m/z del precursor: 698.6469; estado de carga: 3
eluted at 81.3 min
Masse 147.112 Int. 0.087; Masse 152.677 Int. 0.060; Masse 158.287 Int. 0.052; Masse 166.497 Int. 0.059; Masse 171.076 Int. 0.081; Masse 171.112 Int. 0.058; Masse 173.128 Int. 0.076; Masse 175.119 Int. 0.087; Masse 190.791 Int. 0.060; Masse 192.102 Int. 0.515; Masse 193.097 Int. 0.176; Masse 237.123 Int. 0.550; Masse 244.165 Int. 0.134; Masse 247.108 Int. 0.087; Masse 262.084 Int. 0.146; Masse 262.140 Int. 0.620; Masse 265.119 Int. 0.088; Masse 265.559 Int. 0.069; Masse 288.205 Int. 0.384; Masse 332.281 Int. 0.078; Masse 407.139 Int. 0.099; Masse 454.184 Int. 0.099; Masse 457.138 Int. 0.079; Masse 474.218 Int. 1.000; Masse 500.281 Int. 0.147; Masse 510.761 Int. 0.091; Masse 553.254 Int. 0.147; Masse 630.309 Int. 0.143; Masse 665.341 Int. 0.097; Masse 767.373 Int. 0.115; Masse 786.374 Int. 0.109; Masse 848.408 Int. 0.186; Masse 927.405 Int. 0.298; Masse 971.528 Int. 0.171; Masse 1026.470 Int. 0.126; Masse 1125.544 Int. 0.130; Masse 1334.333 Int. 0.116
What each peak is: y1 at 147.112; a2 at 237.123; b2-H2O at 247.108; int. TC[+57.0215] at 262.084; y2 at 262.140; b2 at 265.119; b3-H2O at 407.139; int. VC[+57.0215]HG at 454.184; y4 at 474.218; y6 at 630.309; y7 at 767.373; y8 at 927.405; y9 at 1026.470; y10 at 1125.544
Peptide call: YTC[+57.0215]TSINEVVC[+57.0215]HGVPDDK, 99%
Modified residues: carbamidomethylation on C3 and carbamidomethylation on C11
Chemical formula: C87H136N24O32S2
Theoretical neutral mass: 2092.9194 Da
Mass error: -0.2 ppm
Matched intensity: 54%
Bonds covered: 9 of 17
Protein's organism: Bdellovibrio bacteriovorus
Stretches of unproven order: Y1-T2, C3-E8, G13-V14, P15-D16

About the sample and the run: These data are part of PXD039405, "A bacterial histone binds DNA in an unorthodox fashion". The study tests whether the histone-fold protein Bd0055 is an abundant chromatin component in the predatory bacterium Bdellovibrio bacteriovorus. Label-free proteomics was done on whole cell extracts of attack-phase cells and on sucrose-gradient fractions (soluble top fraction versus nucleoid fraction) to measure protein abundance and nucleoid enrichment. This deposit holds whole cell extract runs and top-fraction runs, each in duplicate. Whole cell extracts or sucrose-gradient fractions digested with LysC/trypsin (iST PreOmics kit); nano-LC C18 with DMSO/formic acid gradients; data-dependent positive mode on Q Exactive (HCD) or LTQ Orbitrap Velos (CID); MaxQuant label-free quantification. Sample details: organism: Bdellovibrio bacteriovorus; material: cells; extract: whole cell extract; method: Q Exactive, HCD, 120 min gradient. Digested with trypsin. For these spectra the fragmentation method was HCD.